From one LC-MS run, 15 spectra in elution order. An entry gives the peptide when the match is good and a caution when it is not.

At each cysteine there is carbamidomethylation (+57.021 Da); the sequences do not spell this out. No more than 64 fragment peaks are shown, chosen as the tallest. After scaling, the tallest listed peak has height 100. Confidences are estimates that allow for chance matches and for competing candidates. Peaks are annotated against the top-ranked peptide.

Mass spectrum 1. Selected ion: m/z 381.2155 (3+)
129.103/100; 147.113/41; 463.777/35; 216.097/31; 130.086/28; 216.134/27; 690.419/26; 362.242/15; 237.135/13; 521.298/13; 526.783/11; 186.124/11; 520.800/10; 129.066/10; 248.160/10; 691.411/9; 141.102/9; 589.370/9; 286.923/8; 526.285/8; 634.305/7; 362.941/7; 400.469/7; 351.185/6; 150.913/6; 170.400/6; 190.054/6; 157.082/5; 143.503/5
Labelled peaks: 129.103 (y1-H2O), 147.113 (y1), 463.777 (y9^2), 216.097 (b2), 130.086 (y1-NH3), 216.134 (SK internal), 690.419 (y7), 362.242 (y3), 237.135 (VH internal), 520.800 (y10^2), 589.370 (y6)
Best hit: TNVHTGGISKK, 95%
Theoretical neutral mass: 1140.6251 Da | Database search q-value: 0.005 | Residues the ladder does not order: V3-H4, G6-I8, S9-K10

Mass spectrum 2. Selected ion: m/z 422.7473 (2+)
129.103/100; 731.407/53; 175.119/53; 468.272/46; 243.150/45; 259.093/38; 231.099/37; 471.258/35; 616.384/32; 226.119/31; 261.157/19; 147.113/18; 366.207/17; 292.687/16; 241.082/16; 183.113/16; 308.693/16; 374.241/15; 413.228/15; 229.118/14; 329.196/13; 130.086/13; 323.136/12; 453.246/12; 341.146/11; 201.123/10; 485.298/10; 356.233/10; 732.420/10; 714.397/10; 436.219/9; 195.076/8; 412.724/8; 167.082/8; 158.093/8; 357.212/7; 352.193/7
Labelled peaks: 129.103 (y1-H2O), 731.407 (y6), 471.258 (b4), 616.384 (y5), 261.157 (y2), 147.113 (y1), 366.207 (y6^2), 308.693 (y5^2), 374.241 (y3), 229.118 (b2), 130.086 (y1-NH3), 453.246 (b4-H2O), 201.123 (a2), 356.233 (y3-H2O), 357.212 (y3-NH3)
Best hit: IDNKLNK, 85%; else something unlisted, 15%
Theoretical neutral mass: 843.4814 Da | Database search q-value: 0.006 | Residues the ladder does not order: N3-K4

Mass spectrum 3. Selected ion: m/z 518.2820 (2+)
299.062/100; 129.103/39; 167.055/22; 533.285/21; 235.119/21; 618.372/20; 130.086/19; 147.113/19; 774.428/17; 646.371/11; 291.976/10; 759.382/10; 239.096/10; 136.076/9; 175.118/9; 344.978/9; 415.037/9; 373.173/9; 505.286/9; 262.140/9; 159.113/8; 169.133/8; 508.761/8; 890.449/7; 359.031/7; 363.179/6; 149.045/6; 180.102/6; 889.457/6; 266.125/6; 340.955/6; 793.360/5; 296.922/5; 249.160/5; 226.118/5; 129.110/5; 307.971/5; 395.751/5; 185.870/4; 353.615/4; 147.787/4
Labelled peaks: 129.103 (y1-H2O), 533.285 (b4), 618.372 (a5), 130.086 (y1-NH3), 147.113 (y1), 774.428 (b6), 646.371 (b5), 373.173 (y3-NH3), 262.140 (y2), 889.457 (b7)
Best hit: RQTFLQDK, 85%; else something unlisted, 15%
Theoretical neutral mass: 1034.5509 Da | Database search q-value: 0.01 | Residues the ladder does not order: R1-F4

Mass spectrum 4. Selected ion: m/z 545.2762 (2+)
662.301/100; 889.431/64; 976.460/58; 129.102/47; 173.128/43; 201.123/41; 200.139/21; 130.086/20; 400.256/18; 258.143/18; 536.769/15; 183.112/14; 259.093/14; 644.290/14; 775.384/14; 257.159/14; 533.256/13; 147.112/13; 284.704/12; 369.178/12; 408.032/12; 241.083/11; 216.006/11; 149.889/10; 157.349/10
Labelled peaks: 662.301 (y5), 889.431 (y7), 976.460 (y8), 129.102 (y1-H2O), 173.128 (a2), 201.123 (b2), 130.086 (y1-NH3), 258.143 (y2-NH3), 536.769 (precursor-NH3^2), 183.112 (b2-H2O), 259.093 (EE internal), 644.290 (y5-H2O), 775.384 (y6), 257.159 (y2-H2O), 533.256 (y4), 147.112 (y1), 241.083 (EE-H2O internal)
Best hit: LSNIEEEQK, 99%
Theoretical neutral mass: 1088.5350 Da | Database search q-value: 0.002 | Residues the ladder does not order: E6-Q8

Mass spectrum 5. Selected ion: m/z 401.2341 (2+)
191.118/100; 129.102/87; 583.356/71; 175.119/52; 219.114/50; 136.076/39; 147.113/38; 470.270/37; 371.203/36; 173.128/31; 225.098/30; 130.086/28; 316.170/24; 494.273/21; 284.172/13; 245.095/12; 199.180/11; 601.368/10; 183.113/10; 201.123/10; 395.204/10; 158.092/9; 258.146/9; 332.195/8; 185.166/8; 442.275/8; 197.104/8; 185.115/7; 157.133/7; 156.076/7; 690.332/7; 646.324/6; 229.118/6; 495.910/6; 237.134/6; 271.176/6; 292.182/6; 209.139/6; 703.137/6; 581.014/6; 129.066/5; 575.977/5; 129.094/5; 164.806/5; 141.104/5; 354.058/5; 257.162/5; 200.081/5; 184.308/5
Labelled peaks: 191.118 (a2), 129.102 (y1-H2O), 583.356 (y5), 219.114 (b2), 147.113 (y1), 470.270 (y4), 371.203 (y3), 225.098 (SH internal), 130.086 (y1-NH3), 284.172 (y2), 332.195 (b3), 197.104 (SH-CO internal), 292.182 (y5^2)
Best hit: AFLVSHK, 85%; else something unlisted, 15%
Theoretical neutral mass: 800.4545 Da | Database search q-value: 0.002 | Residues the ladder does not order: A1-F2

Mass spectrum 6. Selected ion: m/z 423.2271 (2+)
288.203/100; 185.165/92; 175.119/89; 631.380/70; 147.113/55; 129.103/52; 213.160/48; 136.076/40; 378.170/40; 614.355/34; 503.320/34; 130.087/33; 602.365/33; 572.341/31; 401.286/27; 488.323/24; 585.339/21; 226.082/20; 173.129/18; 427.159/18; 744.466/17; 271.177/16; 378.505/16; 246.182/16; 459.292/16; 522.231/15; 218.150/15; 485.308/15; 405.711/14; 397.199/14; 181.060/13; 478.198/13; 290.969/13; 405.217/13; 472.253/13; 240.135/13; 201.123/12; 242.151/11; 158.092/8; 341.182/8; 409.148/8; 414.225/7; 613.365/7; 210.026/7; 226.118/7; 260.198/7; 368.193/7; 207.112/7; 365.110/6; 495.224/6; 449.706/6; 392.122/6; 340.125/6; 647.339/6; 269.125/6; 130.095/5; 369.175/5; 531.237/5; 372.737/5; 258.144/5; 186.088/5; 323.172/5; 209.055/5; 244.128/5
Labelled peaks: 288.203 (y2), 175.119 (y1), 602.365 (y5), 401.286 (y3), 488.323 (y4), 585.339 (y5-NH3), 226.082 (b2-H2O), 427.159 (b4-H2O), 271.177 (y2-NH3), 158.092 (y1-NH3), 414.225 (precursor-H2O^2), 340.125 (b3-H2O)
Best hit: ENNSLLR, 95%
Theoretical neutral mass: 844.4403 Da | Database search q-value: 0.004 | Residues the ladder does not order: E1-N2

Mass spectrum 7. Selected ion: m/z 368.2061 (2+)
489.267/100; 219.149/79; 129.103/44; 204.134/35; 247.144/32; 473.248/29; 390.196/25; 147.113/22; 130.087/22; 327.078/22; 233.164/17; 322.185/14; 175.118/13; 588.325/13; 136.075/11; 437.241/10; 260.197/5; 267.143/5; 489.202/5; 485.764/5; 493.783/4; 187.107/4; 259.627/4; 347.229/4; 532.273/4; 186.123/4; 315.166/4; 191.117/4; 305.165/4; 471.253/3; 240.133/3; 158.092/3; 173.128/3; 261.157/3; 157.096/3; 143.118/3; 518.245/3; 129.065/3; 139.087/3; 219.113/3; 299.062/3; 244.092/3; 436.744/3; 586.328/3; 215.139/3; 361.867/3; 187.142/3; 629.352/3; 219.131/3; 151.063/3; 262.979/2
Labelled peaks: 489.267 (y5), 219.149 (a2), 129.103 (y1-H2O), 204.134 (y2), 247.144 (b2), 390.196 (y4), 147.113 (y1), 130.087 (y1-NH3), 187.107 (y2-NH3), 532.273 (b5), 186.123 (y2-H2O), 315.166 (y3-H2O), 471.253 (y5-H2O), 157.096 (VG internal), 244.092 (GEG internal)
Best hit: FVVGEGK, 90%
Theoretical neutral mass: 734.3963 Da | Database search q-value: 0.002 | Residues the ladder does not order: F1-V2, G4-E5

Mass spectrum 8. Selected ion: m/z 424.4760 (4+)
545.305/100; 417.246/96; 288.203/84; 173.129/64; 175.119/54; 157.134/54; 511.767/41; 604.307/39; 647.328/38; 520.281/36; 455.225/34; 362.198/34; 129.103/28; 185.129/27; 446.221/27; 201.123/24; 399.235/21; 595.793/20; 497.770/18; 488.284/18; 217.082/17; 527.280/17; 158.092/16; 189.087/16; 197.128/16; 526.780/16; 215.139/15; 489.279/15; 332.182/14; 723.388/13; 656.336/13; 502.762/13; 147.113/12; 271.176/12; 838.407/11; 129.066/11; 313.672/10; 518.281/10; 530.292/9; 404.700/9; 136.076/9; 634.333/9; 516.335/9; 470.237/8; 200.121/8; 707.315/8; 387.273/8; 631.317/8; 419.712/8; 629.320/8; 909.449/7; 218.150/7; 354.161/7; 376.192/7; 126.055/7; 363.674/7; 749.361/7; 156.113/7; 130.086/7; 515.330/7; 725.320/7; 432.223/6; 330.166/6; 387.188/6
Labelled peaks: 545.305 (y5), 417.246 (y3), 288.203 (y2), 175.119 (y1), 157.134 (a2), 511.767 (b10^2), 604.307 (b12^2), 455.225 (b9^2), 185.129 (b2), 446.221 (b9-H2O^2), 399.235 (y3-H2O), 595.793 (b12-NH3^2), 488.284 (y4), 158.092 (y1-NH3), 197.128 (TI-H2O internal), 215.139 (TI internal), 656.336 (y6-NH3), 502.762 (b10-H2O^2), 271.176 (y2-NH3), 129.066 (GA internal), 404.700 (b8^2), 200.121 (y3-H2O^2), 631.317 (b13-NH3^2), 909.449 (b9), 376.192 (b7^2)
Best hit: ALDKEGHGTIQGAELR, 99%
Theoretical neutral mass: 1693.8747 Da | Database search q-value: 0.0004 | Residues the ladder does not order: A1-L2, D3-H7

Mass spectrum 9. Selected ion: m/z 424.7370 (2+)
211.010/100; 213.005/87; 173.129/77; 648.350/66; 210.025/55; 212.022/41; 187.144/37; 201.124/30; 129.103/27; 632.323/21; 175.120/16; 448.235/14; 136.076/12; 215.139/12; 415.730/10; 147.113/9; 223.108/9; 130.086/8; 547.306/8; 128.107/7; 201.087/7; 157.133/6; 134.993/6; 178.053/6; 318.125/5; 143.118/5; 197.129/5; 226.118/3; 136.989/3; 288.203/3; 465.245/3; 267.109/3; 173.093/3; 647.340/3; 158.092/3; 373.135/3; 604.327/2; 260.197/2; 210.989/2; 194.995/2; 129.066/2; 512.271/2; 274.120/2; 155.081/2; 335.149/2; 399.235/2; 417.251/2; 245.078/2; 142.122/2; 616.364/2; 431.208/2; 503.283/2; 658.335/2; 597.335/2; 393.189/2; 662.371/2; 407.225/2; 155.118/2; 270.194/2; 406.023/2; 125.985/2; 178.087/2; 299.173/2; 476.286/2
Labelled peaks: 173.129 (a2), 648.350 (y5), 201.124 (b2), 175.120 (y1), 448.235 (y3), 415.730 (precursor-H2O^2), 547.306 (y4), 318.125 (y2-NH3), 158.092 (y1-NH3), 335.149 (y2), 431.208 (y3-NH3)
Best hit: TVTVLCR, 80%; else something unlisted, 20%

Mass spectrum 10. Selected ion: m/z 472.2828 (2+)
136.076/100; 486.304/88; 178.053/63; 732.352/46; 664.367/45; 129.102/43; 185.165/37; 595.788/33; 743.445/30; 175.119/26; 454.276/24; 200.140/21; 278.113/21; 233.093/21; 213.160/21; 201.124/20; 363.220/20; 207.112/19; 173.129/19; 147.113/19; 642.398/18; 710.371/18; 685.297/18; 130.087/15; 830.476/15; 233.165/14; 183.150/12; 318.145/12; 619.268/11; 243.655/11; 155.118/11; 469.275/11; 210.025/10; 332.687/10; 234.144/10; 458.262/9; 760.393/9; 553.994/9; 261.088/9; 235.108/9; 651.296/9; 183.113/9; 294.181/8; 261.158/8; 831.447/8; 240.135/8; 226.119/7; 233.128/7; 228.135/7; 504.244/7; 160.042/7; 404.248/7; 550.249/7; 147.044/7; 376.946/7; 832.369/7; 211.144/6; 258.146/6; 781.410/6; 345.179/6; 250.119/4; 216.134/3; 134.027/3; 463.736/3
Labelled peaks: 486.304 (y4), 743.445 (y7), 175.119 (y1), 201.124 (b2), 363.220 (y7-H2O^2), 173.129 (a2), 642.398 (y6), 830.476 (y8), 243.655 (y4^2), 469.275 (y4-NH3), 458.262 (b5), 183.113 (b2-H2O), 240.135 (TGV-H2O internal), 258.146 (TGV internal), 345.179 (STGV internal)
Best hit: LSTGVPITR, 80%; else something unlisted, 20%

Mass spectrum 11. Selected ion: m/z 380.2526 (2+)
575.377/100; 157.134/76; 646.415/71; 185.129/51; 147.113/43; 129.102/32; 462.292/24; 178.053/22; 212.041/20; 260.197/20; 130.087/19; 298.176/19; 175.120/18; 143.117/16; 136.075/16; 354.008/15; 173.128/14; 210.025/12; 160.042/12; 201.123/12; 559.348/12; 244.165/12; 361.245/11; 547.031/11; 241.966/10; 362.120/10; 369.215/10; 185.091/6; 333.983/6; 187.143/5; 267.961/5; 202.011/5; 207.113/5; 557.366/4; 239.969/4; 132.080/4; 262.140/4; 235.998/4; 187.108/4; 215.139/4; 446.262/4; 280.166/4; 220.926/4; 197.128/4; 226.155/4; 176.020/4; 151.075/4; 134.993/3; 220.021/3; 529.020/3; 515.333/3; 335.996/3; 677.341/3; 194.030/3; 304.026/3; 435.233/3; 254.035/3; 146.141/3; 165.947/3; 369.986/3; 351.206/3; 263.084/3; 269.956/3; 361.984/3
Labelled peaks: 575.377 (y5), 157.134 (a2), 646.415 (y6), 185.129 (b2), 147.113 (y1), 129.102 (y1-H2O), 462.292 (y4), 260.197 (y2), 130.087 (y1-NH3), 361.245 (y3), 187.143 (LT-CO internal), 557.366 (y5-H2O), 215.139 (LT internal), 197.128 (LT-H2O internal)
Best hit: LALTTLK, 98%
Theoretical neutral mass: 758.4902 Da | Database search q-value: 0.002 | Residues the ladder does not order: none

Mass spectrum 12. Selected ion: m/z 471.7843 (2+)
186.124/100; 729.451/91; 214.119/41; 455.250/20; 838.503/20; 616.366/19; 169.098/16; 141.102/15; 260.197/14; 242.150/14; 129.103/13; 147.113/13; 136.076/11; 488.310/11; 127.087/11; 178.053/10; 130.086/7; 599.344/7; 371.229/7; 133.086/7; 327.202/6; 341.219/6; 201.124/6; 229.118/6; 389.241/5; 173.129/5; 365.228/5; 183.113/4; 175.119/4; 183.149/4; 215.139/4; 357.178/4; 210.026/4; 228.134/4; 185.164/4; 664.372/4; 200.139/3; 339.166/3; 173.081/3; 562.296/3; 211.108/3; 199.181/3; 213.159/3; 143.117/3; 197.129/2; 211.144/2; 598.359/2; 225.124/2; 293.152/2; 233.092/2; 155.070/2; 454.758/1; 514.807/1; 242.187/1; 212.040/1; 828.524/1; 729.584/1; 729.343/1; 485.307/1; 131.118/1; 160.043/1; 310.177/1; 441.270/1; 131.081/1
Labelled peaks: 186.124 (a2), 729.451 (y6), 214.119 (b2), 616.366 (y5), 260.197 (y2), 242.150 (IQ internal), 129.103 (y1-H2O), 147.113 (y1), 488.310 (y4), 130.086 (y1-NH3), 599.344 (y5-NH3), 371.229 (y3-H2O), 327.202 (b3), 341.219 (VIQ internal), 201.124 (VE-CO internal), 229.118 (VE internal), 389.241 (y3), 365.228 (y6^2), 357.178 (QVE internal), 228.134 (QV internal), 185.164 (VI-CO internal), 200.139 (QV-CO internal), 339.166 (QVE-H2O internal), 211.108 (VE-H2O internal), 213.159 (VI internal), 598.359 (y5-H2O), 242.187 (y2-H2O), 828.524 (y7), 310.177 (b3-NH3)
Best hit: NVIQVELK, 99%
Theoretical neutral mass: 941.5546 Da | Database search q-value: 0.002 | Residues the ladder does not order: none

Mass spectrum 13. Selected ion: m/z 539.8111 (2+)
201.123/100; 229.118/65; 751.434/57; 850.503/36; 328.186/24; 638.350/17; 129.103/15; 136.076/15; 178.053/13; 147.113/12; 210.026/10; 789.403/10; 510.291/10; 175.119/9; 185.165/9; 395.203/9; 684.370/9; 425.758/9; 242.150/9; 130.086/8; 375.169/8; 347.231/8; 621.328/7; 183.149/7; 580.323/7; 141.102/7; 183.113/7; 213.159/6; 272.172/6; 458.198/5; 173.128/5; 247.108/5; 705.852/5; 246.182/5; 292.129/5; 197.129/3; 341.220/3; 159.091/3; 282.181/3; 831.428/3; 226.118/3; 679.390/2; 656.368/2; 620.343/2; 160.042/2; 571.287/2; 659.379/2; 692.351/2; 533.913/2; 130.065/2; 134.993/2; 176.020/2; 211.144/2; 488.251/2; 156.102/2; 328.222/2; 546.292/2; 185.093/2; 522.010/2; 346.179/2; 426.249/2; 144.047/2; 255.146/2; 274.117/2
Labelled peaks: 201.123 (a2), 229.118 (b2), 751.434 (y6), 850.503 (y7), 328.186 (b3), 638.350 (y5), 129.103 (y1-H2O), 136.076 (Y immonium), 147.113 (y1), 510.291 (y4), 185.165 (LV-CO internal), 425.758 (y7^2), 242.150 (LQ internal), 130.086 (y1-NH3), 347.231 (y3), 621.328 (y5-NH3), 213.159 (LV internal), 246.182 (y2), 292.129 (QY internal), 341.220 (VLQ internal), 620.343 (y5-H2O)
Best hit: DLVLQYTVK, 99%
Theoretical neutral mass: 1077.6070 Da | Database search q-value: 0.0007 | Residues the ladder does not order: D1-L2

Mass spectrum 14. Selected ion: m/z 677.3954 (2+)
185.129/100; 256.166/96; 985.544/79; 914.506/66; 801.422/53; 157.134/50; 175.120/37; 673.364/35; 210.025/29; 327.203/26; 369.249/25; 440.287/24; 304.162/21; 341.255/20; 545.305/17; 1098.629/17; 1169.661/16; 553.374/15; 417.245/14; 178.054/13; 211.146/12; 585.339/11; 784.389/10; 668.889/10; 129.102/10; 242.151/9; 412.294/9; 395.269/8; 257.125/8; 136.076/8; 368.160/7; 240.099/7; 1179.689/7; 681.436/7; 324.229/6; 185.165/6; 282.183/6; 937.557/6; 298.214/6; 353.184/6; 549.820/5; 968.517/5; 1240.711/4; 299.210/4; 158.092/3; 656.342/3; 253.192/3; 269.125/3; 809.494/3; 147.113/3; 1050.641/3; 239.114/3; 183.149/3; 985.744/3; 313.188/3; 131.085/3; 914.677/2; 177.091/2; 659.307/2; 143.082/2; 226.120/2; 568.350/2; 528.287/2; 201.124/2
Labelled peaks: 185.129 (b2), 256.166 (b3), 985.544 (y8), 914.506 (y7), 801.422 (y6), 157.134 (a2), 175.120 (y1), 673.364 (y5), 327.203 (AALA internal), 369.249 (b4), 440.287 (b5), 304.162 (y2), 341.255 (a4), 545.305 (y4), 1098.629 (y9), 1169.661 (y10), 553.374 (b6), 417.245 (y3), 585.339 (y10^2), 784.389 (y6-NH3), 668.889 (precursor-NH3^2), 242.151 (LQ internal), 412.294 (a5), 257.125 (QQ internal), 1179.689 (b11), 681.436 (b7), 937.557 (b9), 298.214 (LAL internal), 549.820 (y9^2), 968.517 (y8-NH3), 1240.711 (y11), 158.092 (y1-NH3), 656.342 (y5-NH3), 809.494 (b8), 1050.641 (b10), 313.188 (ALQ internal), 143.082 (AA internal), 528.287 (y4-NH3)
Best hit: LAALALQQQLER, 99%
Theoretical neutral mass: 1352.7776 Da | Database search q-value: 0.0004 | Residues the ladder does not order: none

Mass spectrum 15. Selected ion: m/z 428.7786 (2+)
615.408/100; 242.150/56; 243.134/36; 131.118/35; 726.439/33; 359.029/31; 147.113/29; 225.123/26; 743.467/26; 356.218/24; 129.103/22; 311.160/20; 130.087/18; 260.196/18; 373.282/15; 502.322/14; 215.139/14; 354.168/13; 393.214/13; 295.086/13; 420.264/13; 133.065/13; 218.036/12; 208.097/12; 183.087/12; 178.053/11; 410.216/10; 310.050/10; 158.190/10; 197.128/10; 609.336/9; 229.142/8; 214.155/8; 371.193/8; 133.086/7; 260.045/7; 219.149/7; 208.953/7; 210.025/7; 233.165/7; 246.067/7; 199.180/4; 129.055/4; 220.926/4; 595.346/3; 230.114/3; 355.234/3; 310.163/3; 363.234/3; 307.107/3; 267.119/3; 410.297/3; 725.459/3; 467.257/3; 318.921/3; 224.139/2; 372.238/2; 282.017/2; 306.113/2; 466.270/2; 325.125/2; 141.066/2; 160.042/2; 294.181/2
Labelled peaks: 615.408 (y5), 242.150 (b2), 243.134 (LE internal), 726.439 (y6-NH3), 147.113 (y1), 225.123 (b2-NH3), 743.467 (y6), 356.218 (LEL internal), 129.103 (y1-H2O), 130.087 (y1-NH3), 260.196 (y2), 373.282 (y3), 502.322 (y4), 215.139 (LE-CO internal), 420.264 (precursor-NH3^2), 214.155 (a2), 371.193 (QLE internal), 355.234 (b3), 363.234 (y6-H2O^2), 725.459 (y6-H2O), 224.139 (b2-H2O), 372.238 (y6^2), 466.270 (b4-H2O)
Best hit: LQLELLK, 90%
Theoretical neutral mass: 855.5430 Da | Residues the ladder does not order: none

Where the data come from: Taxon: Dictyostelium discoideum. Anti-FOS antibody bead immunoprecipitation from CHAPS lysate, elution with methylfucoside in urea, reduction, alkylation, LysC/trypsin digestion, C18 cleanup; nanoLC 75 min gradient, Q Exactive Plus, stepped HCD, top 20. Sample conditions: strain: AX3; genotype: wild type; treatment: immunoprecipitation with anti-O-Ser-fucose antibody; extract: anti-FOS immunoprecipitate. Peptides were produced with trypsin as the protease. The peptide ions were fragmented by HCD; the mass spectrometer was Q Exactive Plus.